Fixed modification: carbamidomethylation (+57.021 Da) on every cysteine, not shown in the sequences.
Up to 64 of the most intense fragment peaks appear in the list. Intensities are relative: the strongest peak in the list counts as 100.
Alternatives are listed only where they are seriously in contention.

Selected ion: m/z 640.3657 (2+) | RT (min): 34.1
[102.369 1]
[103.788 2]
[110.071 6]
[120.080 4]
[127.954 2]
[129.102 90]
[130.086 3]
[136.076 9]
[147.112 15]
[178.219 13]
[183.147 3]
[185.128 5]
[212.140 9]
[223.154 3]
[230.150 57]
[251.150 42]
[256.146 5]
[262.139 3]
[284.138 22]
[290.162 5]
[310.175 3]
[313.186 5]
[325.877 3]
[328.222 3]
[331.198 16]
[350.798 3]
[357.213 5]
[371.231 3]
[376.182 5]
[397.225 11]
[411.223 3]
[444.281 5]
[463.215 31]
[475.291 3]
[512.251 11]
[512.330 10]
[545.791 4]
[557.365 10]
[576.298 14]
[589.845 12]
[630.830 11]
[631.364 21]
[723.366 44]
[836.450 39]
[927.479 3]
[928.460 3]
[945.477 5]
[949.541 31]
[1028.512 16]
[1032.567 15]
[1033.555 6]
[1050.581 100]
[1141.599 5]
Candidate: TKTLLFISNDK
Estimated probability: 99%
Other possibilities: none found
PTMs: none
Formula: C58H98N14O18
Theoretical neutral mass: 1278.7184 Da
Matched intensity: 71%
Bonds covered: 10 of 10
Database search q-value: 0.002
Order not fixed by the main ion series: none
Ion assignments:
1050.581,y9
129.102,y1-18
230.150,b2
723.366,y6
836.450,y7
463.215,y4
949.541,y8
631.364,precursor-18^2
331.198,b3
147.112,y1
1032.567,y9-18
576.298,y5
589.845,y10^2
557.365,b5
212.140,b2-18
1033.555,y9-17
313.186,b3-18
444.281,b4
376.182,y3
120.080,immonium F
475.291,int(TLLF)
328.222,int(TLL)
262.139,y2
130.086,y1-17

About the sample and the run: The sample: run type: standard; material: synthetic tryptic peptide pool. Instrument: Orbitrap Fusion ETD, HCD. No biological sample was used; the peptides were synthesised.